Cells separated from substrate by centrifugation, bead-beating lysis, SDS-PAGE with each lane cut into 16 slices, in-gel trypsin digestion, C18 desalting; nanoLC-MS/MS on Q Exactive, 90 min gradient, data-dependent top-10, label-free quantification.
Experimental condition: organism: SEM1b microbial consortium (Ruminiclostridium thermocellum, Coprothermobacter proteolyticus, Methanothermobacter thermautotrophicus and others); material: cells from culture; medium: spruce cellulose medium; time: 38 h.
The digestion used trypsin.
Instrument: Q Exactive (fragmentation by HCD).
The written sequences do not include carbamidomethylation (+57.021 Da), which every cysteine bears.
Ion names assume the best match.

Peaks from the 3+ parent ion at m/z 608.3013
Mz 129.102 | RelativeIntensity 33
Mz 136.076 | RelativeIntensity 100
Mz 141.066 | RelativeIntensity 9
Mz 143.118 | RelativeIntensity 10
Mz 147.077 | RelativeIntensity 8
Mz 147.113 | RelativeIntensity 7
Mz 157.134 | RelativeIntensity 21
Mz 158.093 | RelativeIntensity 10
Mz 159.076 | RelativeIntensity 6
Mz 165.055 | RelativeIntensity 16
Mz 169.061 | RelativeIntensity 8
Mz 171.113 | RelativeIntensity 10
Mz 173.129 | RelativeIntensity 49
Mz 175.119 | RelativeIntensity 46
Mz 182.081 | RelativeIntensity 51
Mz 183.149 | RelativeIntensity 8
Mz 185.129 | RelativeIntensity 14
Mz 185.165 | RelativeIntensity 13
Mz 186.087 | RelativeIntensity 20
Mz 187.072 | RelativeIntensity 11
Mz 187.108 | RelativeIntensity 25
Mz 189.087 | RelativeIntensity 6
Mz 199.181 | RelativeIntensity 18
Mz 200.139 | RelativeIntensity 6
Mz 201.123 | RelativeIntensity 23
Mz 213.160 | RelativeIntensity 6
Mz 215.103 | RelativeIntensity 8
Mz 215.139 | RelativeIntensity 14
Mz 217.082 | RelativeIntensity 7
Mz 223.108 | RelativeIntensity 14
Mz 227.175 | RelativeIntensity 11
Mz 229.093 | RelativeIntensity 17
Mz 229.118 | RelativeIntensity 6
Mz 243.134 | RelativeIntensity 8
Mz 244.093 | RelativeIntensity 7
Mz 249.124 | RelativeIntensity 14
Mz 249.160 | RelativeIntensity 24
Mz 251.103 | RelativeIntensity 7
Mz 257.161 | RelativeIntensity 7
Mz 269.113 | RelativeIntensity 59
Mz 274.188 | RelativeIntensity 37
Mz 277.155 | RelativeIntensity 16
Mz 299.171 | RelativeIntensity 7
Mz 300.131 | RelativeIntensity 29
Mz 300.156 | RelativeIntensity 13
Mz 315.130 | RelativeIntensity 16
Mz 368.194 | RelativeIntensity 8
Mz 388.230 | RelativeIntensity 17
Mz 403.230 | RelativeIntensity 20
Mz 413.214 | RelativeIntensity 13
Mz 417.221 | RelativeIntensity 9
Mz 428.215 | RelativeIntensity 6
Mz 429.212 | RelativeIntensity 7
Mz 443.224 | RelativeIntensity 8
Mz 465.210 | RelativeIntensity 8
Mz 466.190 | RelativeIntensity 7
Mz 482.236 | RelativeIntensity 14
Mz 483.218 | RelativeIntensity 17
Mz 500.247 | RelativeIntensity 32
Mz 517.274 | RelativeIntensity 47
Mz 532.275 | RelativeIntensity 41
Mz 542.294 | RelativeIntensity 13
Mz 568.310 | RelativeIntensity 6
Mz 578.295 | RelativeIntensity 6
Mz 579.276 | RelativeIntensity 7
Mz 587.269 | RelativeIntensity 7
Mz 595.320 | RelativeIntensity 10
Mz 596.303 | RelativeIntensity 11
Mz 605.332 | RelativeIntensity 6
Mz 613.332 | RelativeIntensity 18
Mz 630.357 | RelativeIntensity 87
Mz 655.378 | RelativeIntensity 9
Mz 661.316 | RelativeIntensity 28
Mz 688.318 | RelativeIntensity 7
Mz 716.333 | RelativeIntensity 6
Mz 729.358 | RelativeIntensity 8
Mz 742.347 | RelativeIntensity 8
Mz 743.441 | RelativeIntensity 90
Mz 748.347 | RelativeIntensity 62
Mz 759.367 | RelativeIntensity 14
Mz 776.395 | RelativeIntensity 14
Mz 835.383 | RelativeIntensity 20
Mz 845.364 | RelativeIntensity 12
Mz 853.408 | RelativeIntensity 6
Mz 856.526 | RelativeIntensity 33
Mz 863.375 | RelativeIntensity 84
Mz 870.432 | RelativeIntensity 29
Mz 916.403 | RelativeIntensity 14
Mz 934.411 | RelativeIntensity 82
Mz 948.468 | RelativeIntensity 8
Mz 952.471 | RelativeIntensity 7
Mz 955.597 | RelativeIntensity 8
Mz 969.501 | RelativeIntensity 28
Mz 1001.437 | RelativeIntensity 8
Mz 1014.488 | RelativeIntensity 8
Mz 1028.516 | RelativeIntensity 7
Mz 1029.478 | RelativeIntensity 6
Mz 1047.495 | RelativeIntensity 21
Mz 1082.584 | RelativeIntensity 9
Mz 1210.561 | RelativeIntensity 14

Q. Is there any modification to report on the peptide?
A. No.

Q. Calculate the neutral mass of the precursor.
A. From (m/z − 1.00728) × 3 we get 1821.882 Da.

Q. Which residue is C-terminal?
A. R, that is, arginine.

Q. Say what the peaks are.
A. y1 +R (175.12), y2 +V (274.19), y3 +E (403.23), y4 +E (532.28), y5 +E (661.32), y6 +S (748.35), y7 +D (863.38), y8 +A (934.41), y9 +L (1047.50), y10 +Y (1210.56), b2 +SL (201.12), b4 +NN (429.21), b5 +A (500.25), b6 +I (613.33), b7 +Y (776.40), y1-17 (158.09), y2-17 (257.16), y7-18 (845.36), y8-18 (916.40), y9-18 (1029.48), b5-18 (482.24), b5-17 (483.22), b6-18 (595.32), b6-17 (596.30), b7-17 (759.37), a2 (173.13), internal AI-28 (157.13), internal AD-28 (159.08), internal AI (185.13), internal NA (186.09), internal AD (187.07), internal SE-28 (189.09), internal SE (217.08), internal NN (229.09), internal EV (229.12), internal IY-28 (249.16), internal IY (277.16), internal NAI (299.17), internal NNA (300.13), internal LAD (300.16), internal LNNA (413.21), Y immonium (136.08)

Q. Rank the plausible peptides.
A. SLNNAIYLADSEEEVR
Chance of being right: 99%